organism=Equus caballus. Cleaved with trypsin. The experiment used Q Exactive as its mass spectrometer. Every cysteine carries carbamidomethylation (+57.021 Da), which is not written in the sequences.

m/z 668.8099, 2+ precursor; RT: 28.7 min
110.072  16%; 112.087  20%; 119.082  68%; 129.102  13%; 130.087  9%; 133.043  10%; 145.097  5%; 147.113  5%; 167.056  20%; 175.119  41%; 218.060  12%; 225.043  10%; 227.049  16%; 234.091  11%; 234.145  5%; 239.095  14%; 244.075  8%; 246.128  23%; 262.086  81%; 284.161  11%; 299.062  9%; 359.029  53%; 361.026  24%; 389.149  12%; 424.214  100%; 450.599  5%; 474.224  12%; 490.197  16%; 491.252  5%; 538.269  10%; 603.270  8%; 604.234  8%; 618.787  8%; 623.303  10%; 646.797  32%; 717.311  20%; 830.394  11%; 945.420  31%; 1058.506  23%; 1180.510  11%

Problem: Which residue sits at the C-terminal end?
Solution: Arginine [R].

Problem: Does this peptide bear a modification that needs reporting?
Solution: No reportable modification.

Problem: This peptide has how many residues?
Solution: The peptide is 10 residues long.

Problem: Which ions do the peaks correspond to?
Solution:
175.119	y1
491.252	y3
424.214	y6^2
538.269	y8^2
262.086	b2
490.197	b4
474.224	y3-NH3
830.394	y6-NH3
945.420	y7-NH3
1058.506	y8-NH3
244.075	b2-H2O
234.091	a2
389.149	int. CID
112.087	imm(R-NH3)
133.043	imm(C(cam))

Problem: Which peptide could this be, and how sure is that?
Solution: TCIDINECRR
ID confidence: 98%

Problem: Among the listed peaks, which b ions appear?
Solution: b2 and b4.